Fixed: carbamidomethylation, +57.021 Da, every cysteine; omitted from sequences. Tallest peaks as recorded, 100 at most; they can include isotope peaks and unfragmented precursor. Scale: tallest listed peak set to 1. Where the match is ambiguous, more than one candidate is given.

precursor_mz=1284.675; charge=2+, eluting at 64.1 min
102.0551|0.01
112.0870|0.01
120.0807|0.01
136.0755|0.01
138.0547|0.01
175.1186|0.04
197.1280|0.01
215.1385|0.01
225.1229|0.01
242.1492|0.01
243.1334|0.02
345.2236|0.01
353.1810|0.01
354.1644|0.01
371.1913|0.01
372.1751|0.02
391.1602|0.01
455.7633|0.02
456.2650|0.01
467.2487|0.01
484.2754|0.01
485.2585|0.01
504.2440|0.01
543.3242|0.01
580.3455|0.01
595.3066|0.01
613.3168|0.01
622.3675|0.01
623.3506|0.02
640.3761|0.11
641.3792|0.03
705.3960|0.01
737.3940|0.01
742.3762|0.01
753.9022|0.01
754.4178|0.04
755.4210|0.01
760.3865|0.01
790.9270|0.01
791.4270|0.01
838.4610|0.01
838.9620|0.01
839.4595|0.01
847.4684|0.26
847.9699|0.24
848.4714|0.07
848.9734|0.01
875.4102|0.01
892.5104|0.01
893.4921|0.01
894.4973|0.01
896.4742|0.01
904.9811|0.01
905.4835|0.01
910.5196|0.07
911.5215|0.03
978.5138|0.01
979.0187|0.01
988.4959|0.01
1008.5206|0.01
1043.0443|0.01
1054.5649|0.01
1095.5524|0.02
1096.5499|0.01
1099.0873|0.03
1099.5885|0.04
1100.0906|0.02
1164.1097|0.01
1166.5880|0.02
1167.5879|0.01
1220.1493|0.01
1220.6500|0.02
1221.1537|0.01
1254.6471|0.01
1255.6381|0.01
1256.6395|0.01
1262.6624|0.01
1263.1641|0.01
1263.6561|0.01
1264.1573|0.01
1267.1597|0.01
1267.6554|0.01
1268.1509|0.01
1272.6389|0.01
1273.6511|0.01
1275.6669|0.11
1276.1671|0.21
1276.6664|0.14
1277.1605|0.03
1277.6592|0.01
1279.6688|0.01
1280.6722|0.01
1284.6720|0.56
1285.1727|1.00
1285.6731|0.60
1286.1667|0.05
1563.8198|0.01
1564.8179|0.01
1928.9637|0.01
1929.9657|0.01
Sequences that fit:
1. ELELQFDLGNLLASDRNPPTGLR: near certain
Elemental formula: C112H182N32O37
Protein: Ribosome biogenesis regulatory protein homolog (RRS1, Q15050)
Neutral mass: 2567.335 Da
Order not fixed by the main ion series: G9-N10, L12-D15, P19-T20, G21-L22
Interpreted peaks: y1+ at 175.12, y3+ at 345.22, y5+ at 543.32, y6+ at 640.38, y7+ at 754.42, y8+ at 910.52, y13++ at 705.40, y15++ at 790.93, y16++ at 847.47, y17++ at 904.98, y18++ at 978.51, y20++ at 1099.09, y22++ at 1220.15, b2+ at 243.13, b3+ at 372.18, b4+ at 485.26, b5+ at 613.32, b6+ at 760.39, b7+ at 875.41, b8+ at 988.50, b11+ at 1272.64, b17+ at 1928.96, y6-H2O+ at 622.37, y6-NH3+ at 623.35, y7-NH3+ at 737.39, y8-H2O+ at 892.51, y8-NH3+ at 893.49, y9-NH3+ at 1008.52, y10-NH3+ at 1095.55, y11-NH3+ at 1166.59, y12-NH3+ at 1279.67, y14-NH3++ at 753.90, y15-NH3+ at 1563.82, y16-H2O++ at 838.46, y16-NH3++ at 838.96, y17-NH3++ at 896.47, b2-H2O+ at 225.12, b3-H2O+ at 354.16, b4-H2O+ at 467.25, b5-H2O+ at 595.31, b6-H2O+ at 742.38, a1+ at 102.06, a2+ at 215.14, p-H2O++ at 1275.67, p-NH3++ at 1276.17, p++ at 1284.67, internal LQ at 242.15, internal PPTG at 353.18, internal ELQ at 371.19, internal QFD at 391.16, internal LELQ at 484.28, internal LQFD at 504.24, immonium R-NH3 at 112.09, immonium F at 120.08, y6+ iso1 at 641.38, y7+ iso1 at 755.42, y15++ iso1 at 791.43, y16-NH3++ iso1 at 839.46, y16++ iso1 at 847.97, y16++ iso2 at 848.47, y16++ iso3 at 848.97, y8-NH3+ iso1 at 894.50, y17++ iso1 at 905.48, y8+ iso1 at 911.52, y18++ iso1 at 979.02, y10-NH3+ iso1 at 1096.55, y20++ iso1 at 1099.59, y20++ iso2 at 1100.09, y11-NH3+ iso1 at 1167.59, y22++ iso1 at 1220.65, y22++ iso2 at 1221.15, b11+ iso1 at 1273.65, p-NH3++ iso1 at 1276.67, p-NH3++ iso2 at 1277.16, p-NH3++ iso3 at 1277.66, y12-NH3+ iso1 at 1280.67, p++ iso1 at 1285.17, p++ iso2 at 1285.67, p++ iso3 at 1286.17, y15-NH3+ iso1 at 1564.82, b17+ iso1 at 1929.97

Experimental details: Sample species: Homo sapiens. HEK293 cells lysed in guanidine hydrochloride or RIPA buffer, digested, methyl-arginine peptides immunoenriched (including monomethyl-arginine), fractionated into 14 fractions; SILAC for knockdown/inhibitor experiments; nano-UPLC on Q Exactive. Recorded for this sample: strain: HEK293; material: cells; extract: total proteome; method: SILAC labelling; fraction: 06. Enzymatic digestion was performed using trypsin. Spectra were acquired by HCD fragmentation.